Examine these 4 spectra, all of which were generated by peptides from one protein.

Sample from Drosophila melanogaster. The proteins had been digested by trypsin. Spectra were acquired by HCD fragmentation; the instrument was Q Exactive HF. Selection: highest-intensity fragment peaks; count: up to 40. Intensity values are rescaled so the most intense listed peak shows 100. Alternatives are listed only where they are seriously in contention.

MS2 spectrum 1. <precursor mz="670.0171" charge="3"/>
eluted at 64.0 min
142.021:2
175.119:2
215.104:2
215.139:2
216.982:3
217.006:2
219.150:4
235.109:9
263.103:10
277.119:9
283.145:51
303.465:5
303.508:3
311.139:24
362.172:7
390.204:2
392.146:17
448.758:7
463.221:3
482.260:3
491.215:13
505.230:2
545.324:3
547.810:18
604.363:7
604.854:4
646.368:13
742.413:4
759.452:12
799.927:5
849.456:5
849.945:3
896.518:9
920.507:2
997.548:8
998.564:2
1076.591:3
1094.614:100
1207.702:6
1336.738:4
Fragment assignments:
y1 175.119
y4 545.324
y5 646.368
y6 759.452
y7 896.518
y7++ 448.758
y9 1094.614
y9++ 547.810
y10 1207.702
y11 1336.738
y12++ 742.413
y13++ 799.927
y14++ 849.456
b2 311.139
y9-H2O 1076.591
a2 283.145
internal-VD 215.104
internal-LT 215.139
internal-DF-CO 235.109
internal-DF 263.103
internal-FE 277.119
internal-FVD 362.172
internal-FEI 390.204
internal-DFE 392.146
internal-VDFE 491.215
internal-DFEI 505.230
Best hit: YFVDFEIPTHLTALWR, probability 0.99

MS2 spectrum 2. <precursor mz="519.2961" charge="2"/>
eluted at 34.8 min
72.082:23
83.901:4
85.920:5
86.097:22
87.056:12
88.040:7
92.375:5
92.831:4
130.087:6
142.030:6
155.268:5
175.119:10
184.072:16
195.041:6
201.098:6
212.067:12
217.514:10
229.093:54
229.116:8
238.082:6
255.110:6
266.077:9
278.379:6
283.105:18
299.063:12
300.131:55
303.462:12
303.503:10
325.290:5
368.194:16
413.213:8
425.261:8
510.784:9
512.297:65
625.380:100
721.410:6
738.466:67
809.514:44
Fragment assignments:
y1 175.119
y3 425.261
y4 512.297
y5 625.380
y6 738.466
b2 229.093
b3 300.131
b4 413.213
b2-NH3 212.067
b3-NH3 283.105
a1 87.056
a2 201.098
prec-NH3++ 510.784
imm. L/I 86.097
Best hit: NNALLSHLR, probability 0.99

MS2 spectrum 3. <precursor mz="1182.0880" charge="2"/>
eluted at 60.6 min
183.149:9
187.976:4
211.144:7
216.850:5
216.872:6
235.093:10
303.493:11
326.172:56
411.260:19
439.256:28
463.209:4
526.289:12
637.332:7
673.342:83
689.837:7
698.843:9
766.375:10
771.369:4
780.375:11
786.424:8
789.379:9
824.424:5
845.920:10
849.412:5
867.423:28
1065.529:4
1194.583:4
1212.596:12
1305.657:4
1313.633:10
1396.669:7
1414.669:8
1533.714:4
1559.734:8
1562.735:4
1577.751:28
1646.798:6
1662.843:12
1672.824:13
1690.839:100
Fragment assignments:
y2 235.093
y4 463.209
y6 673.342
y7 786.424
b5 637.332
b6 766.375
b7 867.423
b9 1065.529
b10 1212.596
b11 1313.633
b13 1577.751
b13++ 789.379
b14 1690.839
b14++ 845.920
b7-H2O 849.412
b10-H2O 1194.583
b12-H2O 1396.669
b12-H2O++ 698.843
b13-H2O 1559.734
b13-H2O++ 780.375
b14-H2O 1672.824
a14 1662.843
internal-IP-CO 183.149
internal-IP 211.144
internal-PID 326.172
internal-IPID 439.256
internal-PIDIS 526.289
Best hit: KHEELETPTFTTYIPIDISE, probability 0.99

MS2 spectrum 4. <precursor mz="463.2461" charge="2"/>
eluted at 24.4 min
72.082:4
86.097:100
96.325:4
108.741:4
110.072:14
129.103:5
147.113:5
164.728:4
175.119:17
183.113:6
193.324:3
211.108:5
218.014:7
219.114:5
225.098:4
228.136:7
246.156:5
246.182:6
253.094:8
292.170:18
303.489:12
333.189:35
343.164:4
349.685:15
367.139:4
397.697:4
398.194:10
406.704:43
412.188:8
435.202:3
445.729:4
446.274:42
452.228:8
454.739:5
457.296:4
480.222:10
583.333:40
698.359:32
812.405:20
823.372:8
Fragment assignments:
y1 175.119
y2 246.156
y3 333.189
y4 446.274
y5 583.333
y5++ 292.170
y6 698.359
y6++ 349.685
y7 812.405
y7++ 406.704
b2 228.136
b3 343.164
b4 480.222
y7-H2O++ 397.697
y7-NH3++ 398.194
b2-NH3 211.108
a4 452.228
prec-NH3++ 454.739
internal-DH-CO 225.098
internal-DH 253.094
internal-NDH 367.139
imm. L/I 86.097
imm. H 110.072
Best hit: INDHLSAR, probability 0.99

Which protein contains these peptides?
Chloride intracellular channel Clic (Clic, Q9VY78).

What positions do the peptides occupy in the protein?
NNALLSHLR (144-152), INDHLSAR (154-161), YFVDFEIPTHLTALWR (191-206), KHEELETPTFTTYIPIDISE (241-260).

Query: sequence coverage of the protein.
Residue count: 53 covered of 260 total (20%).